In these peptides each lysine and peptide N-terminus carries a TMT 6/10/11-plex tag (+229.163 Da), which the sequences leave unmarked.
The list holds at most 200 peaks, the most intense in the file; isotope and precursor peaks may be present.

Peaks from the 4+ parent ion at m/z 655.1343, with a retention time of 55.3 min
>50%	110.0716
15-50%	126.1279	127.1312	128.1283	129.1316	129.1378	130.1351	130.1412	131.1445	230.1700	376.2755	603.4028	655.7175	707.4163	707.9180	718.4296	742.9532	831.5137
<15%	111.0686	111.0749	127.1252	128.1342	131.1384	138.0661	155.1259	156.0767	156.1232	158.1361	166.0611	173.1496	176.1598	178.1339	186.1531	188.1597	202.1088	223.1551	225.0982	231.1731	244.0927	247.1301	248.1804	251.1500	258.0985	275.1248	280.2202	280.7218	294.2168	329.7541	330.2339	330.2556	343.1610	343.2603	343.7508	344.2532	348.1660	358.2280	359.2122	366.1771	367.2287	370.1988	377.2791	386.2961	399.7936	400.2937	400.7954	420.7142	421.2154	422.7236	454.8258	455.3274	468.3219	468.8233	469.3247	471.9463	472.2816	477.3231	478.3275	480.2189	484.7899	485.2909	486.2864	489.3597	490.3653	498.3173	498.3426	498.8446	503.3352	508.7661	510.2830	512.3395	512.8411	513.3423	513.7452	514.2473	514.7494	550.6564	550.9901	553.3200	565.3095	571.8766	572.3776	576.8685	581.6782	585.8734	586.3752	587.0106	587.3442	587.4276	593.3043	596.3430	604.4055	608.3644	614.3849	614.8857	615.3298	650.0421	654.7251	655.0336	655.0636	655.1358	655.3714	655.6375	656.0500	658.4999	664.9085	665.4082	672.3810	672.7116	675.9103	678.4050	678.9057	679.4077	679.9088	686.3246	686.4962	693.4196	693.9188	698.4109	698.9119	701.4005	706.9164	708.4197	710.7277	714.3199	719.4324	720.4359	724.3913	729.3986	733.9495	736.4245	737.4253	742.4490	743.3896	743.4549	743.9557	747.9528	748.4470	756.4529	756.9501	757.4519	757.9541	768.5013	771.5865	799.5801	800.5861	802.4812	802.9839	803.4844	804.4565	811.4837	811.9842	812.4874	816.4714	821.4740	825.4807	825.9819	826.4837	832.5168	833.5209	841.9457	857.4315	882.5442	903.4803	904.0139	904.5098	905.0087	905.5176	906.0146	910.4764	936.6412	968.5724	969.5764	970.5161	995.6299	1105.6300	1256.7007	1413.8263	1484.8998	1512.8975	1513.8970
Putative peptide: KVLHSFGEGVHHLDNLK, probability 99%
Modifications: only the fixed ones; Chemical formula: C111[13C]12H196N29[15N]3O30; Precursor error: -1.1 ppm; Explained intensity: 75%; Bond coverage: 16 of 16; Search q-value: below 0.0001; Observed mass: 2616.508 Da
Ions assigned:
- 110.0716: imm H
- 111.0749: imm H iso1
- 126.1279: reporter
- 127.1252: reporter
- 127.1312: reporter
- 128.1283: reporter
- 128.1342: reporter
- 129.1316: reporter
- 129.1378: reporter
- 130.1351: reporter
- 130.1412: reporter
- 131.1384: reporter
- 131.1445: reporter
- 223.1551: LH-CO internal
- 225.0982: HS internal
- 230.1700: intact tag
- 231.1731: intact tag iso1
- 244.0927: GEG internal
- 247.1301: HH-CO internal
- 251.1500: LH internal
- 275.1248: HH internal
- 294.2168: b1²⁺
- 343.1610: LDN internal
- 343.7508: b2²⁺
- 344.2532: b2²⁺ iso1
- 366.1771: HLD internal
- 376.2755: y1
- 377.2791: y1 iso1
- 400.2937: b3²⁺
- 400.7954: b3²⁺ iso1
- 468.8233: b4²⁺
- 469.3247: b4²⁺ iso1
- 471.9463: b9³⁺
- 472.2816: b9³⁺ iso1
- 480.2189: HLDN internal
- 484.7899: y6²⁺
- 485.2909: y6²⁺ iso1
- 489.3597: y2
- 490.3653: y2 iso1
- 503.3352: b5-H2O²⁺
- 512.3395: b5²⁺
- 512.8411: b5²⁺ iso1
- 513.3423: b5²⁺ iso2
- 550.6564: b11³⁺
- 550.9901: b11³⁺ iso1
- 553.3200: y7²⁺
- 576.8685: b6-H2O²⁺
- 585.8734: b6²⁺
- 586.3752: b6²⁺ iso1
- 587.4276: b1
- 596.3430: b12³⁺
- 603.4028: y3
- 604.4055: y3 iso1
- 614.3849: b7²⁺
- 614.8857: b7²⁺ iso1
- 655.1358: precursor⁴⁺
- 658.4999: a2
- 672.3810: b14³⁺
- 672.7116: b14³⁺ iso1
- 678.9057: b8²⁺
- 679.4077: b8²⁺ iso1
- 679.9088: b8²⁺ iso2
- 686.4962: b2
- 698.4109: b9-H2O²⁺
- 698.9119: b9-H2O²⁺ iso1
- 701.4005: y4-NH3
- 707.4163: b9²⁺
- 707.9180: b9²⁺ iso1
- 708.4197: b9²⁺ iso2
- 718.4296: y4
- 719.4324: y4 iso1
- 720.4359: y4 iso2
- 724.3913: y11²⁺
- 756.9501: b10²⁺
- 757.4519: b10²⁺ iso1
- 757.9541: b10²⁺ iso2
- 771.5865: a3
- 799.5801: b3
- 800.5861: b3 iso1
- 816.4714: b11-H2O²⁺
- 825.4807: b11²⁺
- 825.9819: b11²⁺ iso1
- 826.4837: b11²⁺ iso2
- 831.5137: y5
- 832.5168: y5 iso1
- 833.5209: y5 iso2
- 936.6412: b4
- 968.5724: y6
- 969.5764: y6 iso1
- 1105.6300: y7
- 1413.8263: b9
- 1484.8998: a10
- 1512.8975: b10
- 1513.8970: b10 iso1

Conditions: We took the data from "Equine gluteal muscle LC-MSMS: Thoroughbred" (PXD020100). This one is from Equus caballus. Recorded for this sample: strain: Thoroughbred; material: gluteus medius muscle; mixed groups: 5 RER-susceptible and 5 control horses in one TMT11 multiplex. Enzyme used for proteolysis: trypsin. The mass spectrometer used for acquisition was Q Exactive HF.